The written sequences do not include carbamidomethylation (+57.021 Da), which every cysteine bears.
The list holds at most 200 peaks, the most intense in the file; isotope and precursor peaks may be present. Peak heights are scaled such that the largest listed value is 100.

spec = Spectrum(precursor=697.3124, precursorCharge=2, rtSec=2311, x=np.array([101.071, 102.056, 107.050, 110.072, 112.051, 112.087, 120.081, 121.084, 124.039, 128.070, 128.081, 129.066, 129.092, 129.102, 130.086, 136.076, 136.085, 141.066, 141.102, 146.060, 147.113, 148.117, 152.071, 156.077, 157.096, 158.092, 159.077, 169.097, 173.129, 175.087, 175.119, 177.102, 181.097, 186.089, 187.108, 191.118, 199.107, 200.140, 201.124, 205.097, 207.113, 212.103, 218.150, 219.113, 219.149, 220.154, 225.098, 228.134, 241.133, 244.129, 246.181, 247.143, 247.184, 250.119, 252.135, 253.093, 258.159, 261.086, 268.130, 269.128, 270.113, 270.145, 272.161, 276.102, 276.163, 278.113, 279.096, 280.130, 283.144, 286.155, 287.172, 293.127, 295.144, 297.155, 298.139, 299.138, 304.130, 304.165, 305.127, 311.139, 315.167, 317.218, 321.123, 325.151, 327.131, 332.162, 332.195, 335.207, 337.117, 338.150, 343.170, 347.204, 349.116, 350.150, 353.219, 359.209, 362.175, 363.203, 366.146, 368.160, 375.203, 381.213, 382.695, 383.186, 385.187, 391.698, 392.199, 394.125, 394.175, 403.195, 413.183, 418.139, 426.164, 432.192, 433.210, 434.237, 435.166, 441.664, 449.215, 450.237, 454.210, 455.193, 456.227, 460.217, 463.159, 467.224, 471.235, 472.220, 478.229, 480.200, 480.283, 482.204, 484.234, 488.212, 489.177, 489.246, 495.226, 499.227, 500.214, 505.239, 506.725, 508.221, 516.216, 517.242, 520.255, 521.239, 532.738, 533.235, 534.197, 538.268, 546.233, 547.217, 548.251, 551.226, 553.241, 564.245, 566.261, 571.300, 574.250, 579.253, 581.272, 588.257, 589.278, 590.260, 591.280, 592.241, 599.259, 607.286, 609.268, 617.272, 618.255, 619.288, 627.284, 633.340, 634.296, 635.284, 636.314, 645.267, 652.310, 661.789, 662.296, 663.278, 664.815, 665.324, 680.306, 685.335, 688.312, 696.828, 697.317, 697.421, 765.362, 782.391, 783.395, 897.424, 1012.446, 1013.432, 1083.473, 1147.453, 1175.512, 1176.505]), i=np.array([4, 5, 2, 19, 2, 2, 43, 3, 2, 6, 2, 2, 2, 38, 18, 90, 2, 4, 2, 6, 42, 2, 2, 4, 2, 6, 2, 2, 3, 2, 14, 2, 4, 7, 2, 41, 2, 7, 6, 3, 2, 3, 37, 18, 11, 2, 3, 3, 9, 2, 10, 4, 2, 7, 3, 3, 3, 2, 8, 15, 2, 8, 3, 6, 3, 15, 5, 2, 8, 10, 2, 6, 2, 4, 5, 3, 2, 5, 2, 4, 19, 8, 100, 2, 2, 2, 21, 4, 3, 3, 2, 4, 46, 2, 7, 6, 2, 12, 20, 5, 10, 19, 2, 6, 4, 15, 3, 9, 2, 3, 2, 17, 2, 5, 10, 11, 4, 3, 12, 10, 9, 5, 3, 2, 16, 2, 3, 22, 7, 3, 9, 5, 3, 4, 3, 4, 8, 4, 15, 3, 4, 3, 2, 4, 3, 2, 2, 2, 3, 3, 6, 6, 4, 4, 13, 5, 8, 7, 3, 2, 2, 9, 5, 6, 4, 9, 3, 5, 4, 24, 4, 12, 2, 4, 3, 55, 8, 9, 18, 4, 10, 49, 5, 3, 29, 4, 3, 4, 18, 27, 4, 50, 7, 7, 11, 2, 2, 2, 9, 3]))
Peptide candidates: {"AFYDDPNHSATR": "99%"}
Modifications: none
Formula: C60H84N18O21
Theoretical neutral mass: 1392.6058 Da
Precursor mass error: +3.2 ppm
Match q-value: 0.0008
Observed mass: 1392.610 Da
Peptide ends: one end was not made by the enzyme
Stretches of unproven order: none
Peak labels:
- 110.072: imm(H)
- 112.087: imm(R-NH3)
- 120.081: imm(F)
- 121.084: imm(F) M+1
- 136.076: imm(Y)
- 158.092: y_1-NH3
- 175.119: y_1
- 191.118: a_2
- 219.113: b_2
- 258.159: y_2-H2O
- 276.163: y_2
- 327.131: int DPN
- 343.170: y_6^2
- 347.204: y_3
- 382.695: y_7-H2O^2
- 383.186: y_7-NH3^2
- 391.698: y_7^2
- 392.199: y_7^2 M+1
- 394.125: int YDD
- 426.164: int FYD
- 434.237: y_4
- 449.215: y_8^2
- 506.725: y_9^2
- 551.226: b_10-NH3^2
- 571.300: y_5
- 579.253: y_10-H2O^2
- 588.257: y_10^2
- 661.789: y_11^2
- 685.335: y_6
- 688.312: precursor-H2O^2
- 765.362: y_7-NH3
- 782.391: y_7
- 783.395: y_7 M+1
- 897.424: y_8
- 1012.446: y_9
- 1175.512: y_10
- 1176.505: y_10 M+1

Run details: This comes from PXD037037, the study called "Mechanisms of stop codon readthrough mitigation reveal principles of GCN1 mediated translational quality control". The study's record names Caenorhabditis elegans and Homo sapiens. enzyme=trypsin. Measured on Q Exactive HF (HCD).